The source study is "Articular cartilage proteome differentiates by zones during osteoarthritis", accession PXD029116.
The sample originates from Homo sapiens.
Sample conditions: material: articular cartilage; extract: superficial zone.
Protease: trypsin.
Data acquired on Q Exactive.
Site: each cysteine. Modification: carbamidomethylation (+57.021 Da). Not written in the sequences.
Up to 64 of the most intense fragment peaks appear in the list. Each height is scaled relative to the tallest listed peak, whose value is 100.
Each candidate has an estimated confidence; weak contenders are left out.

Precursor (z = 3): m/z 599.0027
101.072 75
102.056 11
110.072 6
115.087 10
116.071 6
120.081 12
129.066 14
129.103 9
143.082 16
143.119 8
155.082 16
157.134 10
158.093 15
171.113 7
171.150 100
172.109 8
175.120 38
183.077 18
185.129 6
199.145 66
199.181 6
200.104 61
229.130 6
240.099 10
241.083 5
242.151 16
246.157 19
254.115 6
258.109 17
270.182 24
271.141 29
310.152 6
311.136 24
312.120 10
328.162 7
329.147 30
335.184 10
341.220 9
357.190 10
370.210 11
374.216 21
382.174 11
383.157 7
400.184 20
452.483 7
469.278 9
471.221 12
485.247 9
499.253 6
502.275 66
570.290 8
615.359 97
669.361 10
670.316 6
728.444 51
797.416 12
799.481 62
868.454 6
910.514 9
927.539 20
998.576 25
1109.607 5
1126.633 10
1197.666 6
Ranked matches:
#1 VVAAQEAQAQAILQQAR, 0.99
Modifications: none; Monoisotopic mass: 1793.9748 Da; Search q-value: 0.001; Protein: Collagen alpha-2(XI) chain (COL11A2, P13942); Taxon: Homo sapiens; Measured neutral mass: 1793.986 Da; Residues the ladder does not order: none
Interpreted peaks:
a2+ 171.150
y5+ 615.359
imm Q 101.072
b2+ 199.145
y4+ 502.275
y7+ 799.481
int AQ 200.104
y6+ 728.444
y1+ 175.120
int AQE 329.147
int AAQ 271.141
y9+ 998.576
b3+ 270.182
int AQE-H2O 311.136
y3+ 374.216
y8+ 927.539
int AAQE 400.184
y2+ 246.157
int QE 258.109
int LQ 242.151
int AA 143.082
y1-NH3+ 158.093
b8+ 797.416
int LQQ 370.210
imm E 102.056
int AI-CO 157.134
int QE-H2O 240.099
int AA-CO 115.087
y10+ 1126.633
b7+ 669.361
y3-NH3+ 357.190
y8-NH3+ 910.514
b4+ 341.220
y4-NH3+ 485.247
b5+ 469.278
int VA-CO 143.119
int AQ-CO 172.109
int VA 171.113
int QAQ 328.162
int AI 185.129
b9+ 868.454
y2-NH3+ 229.130
y11+ 1197.666
y10-NH3+ 1109.607